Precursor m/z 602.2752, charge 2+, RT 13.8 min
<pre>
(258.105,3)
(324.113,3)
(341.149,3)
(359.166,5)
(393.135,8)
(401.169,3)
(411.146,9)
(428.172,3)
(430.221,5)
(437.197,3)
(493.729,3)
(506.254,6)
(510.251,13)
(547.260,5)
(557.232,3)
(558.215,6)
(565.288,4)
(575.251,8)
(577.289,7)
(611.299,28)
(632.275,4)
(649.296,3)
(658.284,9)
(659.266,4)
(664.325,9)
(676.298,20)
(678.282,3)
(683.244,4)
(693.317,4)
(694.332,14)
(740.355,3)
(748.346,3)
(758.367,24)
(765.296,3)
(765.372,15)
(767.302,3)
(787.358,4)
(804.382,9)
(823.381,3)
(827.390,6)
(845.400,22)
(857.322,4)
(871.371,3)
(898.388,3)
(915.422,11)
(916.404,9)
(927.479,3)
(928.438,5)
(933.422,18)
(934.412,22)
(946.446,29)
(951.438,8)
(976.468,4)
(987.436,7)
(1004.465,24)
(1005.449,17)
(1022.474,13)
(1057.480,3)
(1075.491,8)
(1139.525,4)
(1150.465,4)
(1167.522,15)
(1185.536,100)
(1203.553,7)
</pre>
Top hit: QETSFTKEAY
Confidence in the match: 0.99
Modified residues: none
Precursor neutral mass: 1202.536 Da
Fragment ions:
946.446,y8
611.299,y5
1004.465,b9-H2O
758.367,y6
934.412,b8-NH3
845.400,y7
676.298,b6-H2O
933.422,b8-H2O
1005.449,b9-NH3
510.251,y4
1022.474,b9
804.382,b7-H2O
1075.491,y9
951.438,b8
1203.553,p
827.390,y7-H2O
506.254,FTKE internal
928.438,y8-H2O
430.221,TKEA internal
258.105,b2
437.197,TSFT internal
740.355,y6-H2O
428.172,b4-H2O
341.149,b3-H2O
1057.480,y9-H2O

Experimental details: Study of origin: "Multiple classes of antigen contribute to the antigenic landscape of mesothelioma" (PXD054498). Sample origin: Homo sapiens. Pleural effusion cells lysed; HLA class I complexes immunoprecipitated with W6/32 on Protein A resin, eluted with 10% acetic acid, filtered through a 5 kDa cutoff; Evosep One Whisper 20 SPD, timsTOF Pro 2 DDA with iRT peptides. The sample: material: pleural effusion cells; clinical group: epithelioid malignant pleural mesothelioma; extract: HLA class I peptides (W6/32 immunoprecipitation). Prep note: protease digestion skipped. The mass spectrometer was Bruker Daltonics timsTOF series.